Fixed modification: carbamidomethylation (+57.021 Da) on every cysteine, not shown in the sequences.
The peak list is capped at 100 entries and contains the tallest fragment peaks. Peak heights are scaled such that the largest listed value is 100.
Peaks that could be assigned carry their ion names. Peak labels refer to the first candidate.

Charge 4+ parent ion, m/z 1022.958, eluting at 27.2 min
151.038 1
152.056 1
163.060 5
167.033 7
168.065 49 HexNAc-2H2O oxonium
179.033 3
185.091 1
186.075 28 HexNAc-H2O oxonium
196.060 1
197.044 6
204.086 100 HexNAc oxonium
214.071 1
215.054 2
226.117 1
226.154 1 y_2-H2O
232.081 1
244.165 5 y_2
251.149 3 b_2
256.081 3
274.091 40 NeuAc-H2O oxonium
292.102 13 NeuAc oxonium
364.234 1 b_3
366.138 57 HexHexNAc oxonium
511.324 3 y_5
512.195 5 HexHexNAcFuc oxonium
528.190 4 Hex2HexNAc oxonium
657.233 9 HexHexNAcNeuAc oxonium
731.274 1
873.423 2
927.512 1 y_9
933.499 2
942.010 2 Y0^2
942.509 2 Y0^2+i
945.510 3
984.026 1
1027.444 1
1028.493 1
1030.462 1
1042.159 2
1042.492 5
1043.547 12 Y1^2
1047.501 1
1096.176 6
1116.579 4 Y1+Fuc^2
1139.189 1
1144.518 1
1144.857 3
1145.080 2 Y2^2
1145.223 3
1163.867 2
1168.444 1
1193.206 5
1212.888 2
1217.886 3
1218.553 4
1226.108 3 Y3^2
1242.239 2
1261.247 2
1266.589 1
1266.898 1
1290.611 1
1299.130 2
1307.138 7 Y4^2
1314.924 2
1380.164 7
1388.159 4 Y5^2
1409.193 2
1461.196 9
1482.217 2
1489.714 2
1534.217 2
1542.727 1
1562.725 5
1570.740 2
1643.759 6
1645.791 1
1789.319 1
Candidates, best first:
- LHINHNNLTESVGPLPK carrying about 2206 Da of N-glycan of unsettled composition - fairly confident

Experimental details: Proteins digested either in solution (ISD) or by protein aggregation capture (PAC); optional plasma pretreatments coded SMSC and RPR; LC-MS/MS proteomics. The enzyme used for digestion was trypsin. Peptides were fragmented with HCD.